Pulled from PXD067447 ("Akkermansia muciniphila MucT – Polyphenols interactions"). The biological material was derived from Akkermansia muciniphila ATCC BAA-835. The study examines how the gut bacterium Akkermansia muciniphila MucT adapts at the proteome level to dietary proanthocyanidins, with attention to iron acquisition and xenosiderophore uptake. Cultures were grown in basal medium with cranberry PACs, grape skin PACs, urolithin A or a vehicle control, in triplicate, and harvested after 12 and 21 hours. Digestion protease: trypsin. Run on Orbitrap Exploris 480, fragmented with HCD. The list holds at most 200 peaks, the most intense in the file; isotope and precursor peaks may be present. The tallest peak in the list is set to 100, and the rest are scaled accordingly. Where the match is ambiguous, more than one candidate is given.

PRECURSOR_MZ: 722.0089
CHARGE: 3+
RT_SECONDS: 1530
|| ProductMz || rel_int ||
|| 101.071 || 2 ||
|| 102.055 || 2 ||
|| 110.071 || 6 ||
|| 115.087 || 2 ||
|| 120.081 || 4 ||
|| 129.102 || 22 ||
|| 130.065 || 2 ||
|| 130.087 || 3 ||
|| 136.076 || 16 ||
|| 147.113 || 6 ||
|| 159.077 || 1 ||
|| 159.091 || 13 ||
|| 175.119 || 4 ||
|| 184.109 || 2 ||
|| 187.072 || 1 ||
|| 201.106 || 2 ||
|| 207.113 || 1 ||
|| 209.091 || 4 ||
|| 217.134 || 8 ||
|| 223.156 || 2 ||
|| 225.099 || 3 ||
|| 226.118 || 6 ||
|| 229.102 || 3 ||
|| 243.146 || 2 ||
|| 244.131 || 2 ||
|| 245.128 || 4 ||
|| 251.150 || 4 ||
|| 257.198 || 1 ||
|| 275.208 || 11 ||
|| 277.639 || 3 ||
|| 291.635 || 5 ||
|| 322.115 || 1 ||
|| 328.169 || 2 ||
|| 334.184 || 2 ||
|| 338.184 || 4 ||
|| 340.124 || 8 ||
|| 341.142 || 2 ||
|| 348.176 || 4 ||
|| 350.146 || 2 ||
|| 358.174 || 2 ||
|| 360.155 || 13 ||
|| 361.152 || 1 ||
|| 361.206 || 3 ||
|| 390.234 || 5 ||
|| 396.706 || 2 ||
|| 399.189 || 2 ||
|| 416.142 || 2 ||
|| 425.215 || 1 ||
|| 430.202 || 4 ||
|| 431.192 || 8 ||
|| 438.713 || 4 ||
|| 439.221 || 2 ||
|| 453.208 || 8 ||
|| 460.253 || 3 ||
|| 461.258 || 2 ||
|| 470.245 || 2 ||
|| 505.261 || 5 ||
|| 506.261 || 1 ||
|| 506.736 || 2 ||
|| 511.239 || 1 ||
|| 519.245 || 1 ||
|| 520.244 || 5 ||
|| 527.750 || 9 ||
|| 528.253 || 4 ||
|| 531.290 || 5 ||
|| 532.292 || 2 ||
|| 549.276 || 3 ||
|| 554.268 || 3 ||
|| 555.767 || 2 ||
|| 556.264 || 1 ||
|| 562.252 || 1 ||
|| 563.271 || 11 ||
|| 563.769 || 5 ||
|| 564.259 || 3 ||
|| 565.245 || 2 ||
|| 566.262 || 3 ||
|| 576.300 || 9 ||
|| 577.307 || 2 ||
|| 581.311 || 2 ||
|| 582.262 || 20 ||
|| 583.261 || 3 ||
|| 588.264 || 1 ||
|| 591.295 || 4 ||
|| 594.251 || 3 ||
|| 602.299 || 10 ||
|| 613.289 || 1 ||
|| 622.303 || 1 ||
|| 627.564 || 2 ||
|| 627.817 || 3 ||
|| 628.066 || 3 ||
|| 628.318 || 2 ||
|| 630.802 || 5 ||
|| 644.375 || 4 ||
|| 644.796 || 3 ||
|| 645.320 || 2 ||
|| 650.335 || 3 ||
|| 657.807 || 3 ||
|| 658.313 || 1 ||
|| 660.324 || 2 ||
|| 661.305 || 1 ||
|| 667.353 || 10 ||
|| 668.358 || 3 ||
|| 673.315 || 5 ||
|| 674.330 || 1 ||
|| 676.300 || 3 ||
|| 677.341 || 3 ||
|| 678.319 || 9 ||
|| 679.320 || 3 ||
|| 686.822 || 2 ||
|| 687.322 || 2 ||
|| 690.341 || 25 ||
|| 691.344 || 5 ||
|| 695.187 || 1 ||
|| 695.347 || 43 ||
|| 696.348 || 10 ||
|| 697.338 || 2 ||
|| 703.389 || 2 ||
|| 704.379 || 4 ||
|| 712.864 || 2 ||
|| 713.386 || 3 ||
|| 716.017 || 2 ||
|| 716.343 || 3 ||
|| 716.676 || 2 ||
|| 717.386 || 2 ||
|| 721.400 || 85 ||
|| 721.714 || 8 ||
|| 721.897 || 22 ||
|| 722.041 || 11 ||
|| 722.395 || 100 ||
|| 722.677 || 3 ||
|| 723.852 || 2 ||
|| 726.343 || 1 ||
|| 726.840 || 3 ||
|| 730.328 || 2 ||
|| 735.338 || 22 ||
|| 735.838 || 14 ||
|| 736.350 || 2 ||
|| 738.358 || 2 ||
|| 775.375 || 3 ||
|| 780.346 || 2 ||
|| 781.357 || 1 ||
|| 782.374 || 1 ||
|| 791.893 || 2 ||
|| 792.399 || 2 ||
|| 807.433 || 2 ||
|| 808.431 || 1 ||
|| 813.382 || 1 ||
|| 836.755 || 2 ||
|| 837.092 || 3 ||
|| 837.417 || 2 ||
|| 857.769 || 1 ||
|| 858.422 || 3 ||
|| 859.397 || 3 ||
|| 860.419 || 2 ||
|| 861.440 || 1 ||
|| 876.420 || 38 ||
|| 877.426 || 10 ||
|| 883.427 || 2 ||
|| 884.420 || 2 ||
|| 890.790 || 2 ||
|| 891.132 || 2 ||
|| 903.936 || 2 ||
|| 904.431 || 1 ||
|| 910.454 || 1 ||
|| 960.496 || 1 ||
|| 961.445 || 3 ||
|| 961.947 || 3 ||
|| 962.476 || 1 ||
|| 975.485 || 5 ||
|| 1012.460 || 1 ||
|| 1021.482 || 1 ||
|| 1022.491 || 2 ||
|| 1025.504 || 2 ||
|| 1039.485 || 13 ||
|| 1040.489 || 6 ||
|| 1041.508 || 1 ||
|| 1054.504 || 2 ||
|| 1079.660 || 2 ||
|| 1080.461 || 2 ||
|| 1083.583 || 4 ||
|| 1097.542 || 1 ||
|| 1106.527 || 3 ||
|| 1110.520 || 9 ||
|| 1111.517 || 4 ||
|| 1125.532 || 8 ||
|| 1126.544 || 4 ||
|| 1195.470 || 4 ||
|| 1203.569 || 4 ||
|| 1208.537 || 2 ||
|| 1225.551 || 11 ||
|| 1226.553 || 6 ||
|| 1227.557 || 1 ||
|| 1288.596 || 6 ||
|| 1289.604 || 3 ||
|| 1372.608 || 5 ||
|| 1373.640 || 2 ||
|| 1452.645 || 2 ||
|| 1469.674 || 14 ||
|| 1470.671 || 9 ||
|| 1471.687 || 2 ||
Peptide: NKDSHIPFDAYWNADDKK
Assignment confidence: 0.99
Chemical formula: C97H138N26O31
Monoisotopic mass: 2163.0021 Da
Mass error: +1.3 ppm
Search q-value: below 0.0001
From protein: DUF3313 domain-containing protein (Amuc_2147, B2UPS7)
Position in protein: 45-62
Observed mass: 2163.005 Da
Order not shown by the fragments: N1-K2
Ion assignments:
ion	m/z
b6	695.347
y7	876.420
y6	690.341
y12^2+	735.338
y1-18	129.102
b5	582.262
Y immonium	136.076
y12^2+ isotope	735.838
y12	1469.674
y8	1039.485
W immonium	159.091
internal PFD	360.155
y2	275.208
b10^2+	563.271
y10	1225.551
y7 isotope	877.426
b6 isotope	696.348
a6	667.353
y5	576.300
y12 isotope	1470.671
b9^2+	527.750
b6-17	678.319
y9	1110.520
internal DSH	340.124
internal PF-28	217.134
b10	1125.532
internal DSHI	453.208
internal PFDA	431.192
H immonium	110.071
b11	1288.596
y8 isotope	1040.489
y10 isotope	1226.553
b2-17	226.118
y1	147.113
y3	390.234
y6 isotope	691.344
b5^2+	291.635
y8^2+	520.244
b10^2+ isotope	563.769
y11	1372.608
y6-17	673.315
y4	505.261
b9^2+ isotope	528.253
y9 isotope	1111.517
y7-17^2+	430.202
y7^2+	438.713
internal HI	251.150
b6^2+	348.176
b10 isotope	1126.544
internal SHI	338.184
F immonium	120.081
internal PF	245.128
b6-18	677.341
b11 isotope	1289.604
y16^2+ isotope	961.947
b5 isotope	583.261
b10-18^2+	554.268
y16^2+	961.445
b6-17 isotope	679.320
b11^2+	644.796
y1-17	130.087
y7-17	859.397
internal SH	225.099
b5-18	564.259
b7-17	775.375
y7-18	858.422
a6 isotope	668.358
b3	358.174
y5 isotope	577.307
y15^2+	903.936
internal NADD	416.142
b9	1054.504
y10-17	1208.537
y14^2+	860.419
y9^2+	555.767
b2	243.146
y12-17	1452.645
y12 2nd isotope	1471.687
internal HI-28	223.156
b7^2+	396.706
y4-18^2+	244.131
b3-17	341.142
y8-18^2+	511.239
y4 isotope	506.261
b9-17^2+	519.245
y15^2+ isotope	904.431
y9^2+ isotope	556.264
y2-18	257.198
y12-18^2+	726.343
y8-18	1021.482
a10	1097.542
y10 2nd isotope	1227.557
internal DA-28	159.077
internal DSH-18	322.115
internal DA	187.072
Apparently also in the isolation window: AGIPMVTVNDSGGAR (2+, m/z 722.87): y1 175.119, b5 470.245, y7 676.300, y10 975.485, y11 1106.527